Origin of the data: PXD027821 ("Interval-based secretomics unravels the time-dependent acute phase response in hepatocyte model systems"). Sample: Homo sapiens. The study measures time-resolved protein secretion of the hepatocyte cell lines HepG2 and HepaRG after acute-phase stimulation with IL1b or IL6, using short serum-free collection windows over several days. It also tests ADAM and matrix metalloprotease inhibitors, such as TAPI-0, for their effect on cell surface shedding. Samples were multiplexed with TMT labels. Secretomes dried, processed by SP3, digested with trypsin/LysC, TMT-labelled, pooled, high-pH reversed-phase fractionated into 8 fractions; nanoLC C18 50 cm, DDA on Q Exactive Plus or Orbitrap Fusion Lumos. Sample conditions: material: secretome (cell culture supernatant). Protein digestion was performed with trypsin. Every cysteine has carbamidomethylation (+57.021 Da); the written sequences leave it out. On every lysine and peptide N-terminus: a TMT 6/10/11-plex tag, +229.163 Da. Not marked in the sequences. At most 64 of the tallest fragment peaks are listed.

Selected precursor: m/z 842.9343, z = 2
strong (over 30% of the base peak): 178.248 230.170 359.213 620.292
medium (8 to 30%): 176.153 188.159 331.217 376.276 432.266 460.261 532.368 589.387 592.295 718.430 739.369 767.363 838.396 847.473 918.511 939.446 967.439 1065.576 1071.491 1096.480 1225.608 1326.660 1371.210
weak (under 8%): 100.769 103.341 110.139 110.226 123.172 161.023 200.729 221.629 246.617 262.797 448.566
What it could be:
- MFSENEENVK (confidence 0.90)
Mods: only the fixed ones | Chemical formula: C67[13C]8H119N15[15N]2O24S | Theoretical neutral mass: 1683.8544 Da | Precursor error: -0.2 ppm | Share of listed intensity explained: 40% | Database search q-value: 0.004 | Organism: Homo sapiens | Precursor neutral mass: 1683.854 Da
Peak annotations:
- 230.170: whole tag
- 376.276: y1
- 589.387: y3
- 718.430: y4
- 838.396: b5
- 847.473: y5
- 939.446: a6
- 967.439: b6
- 1096.480: b7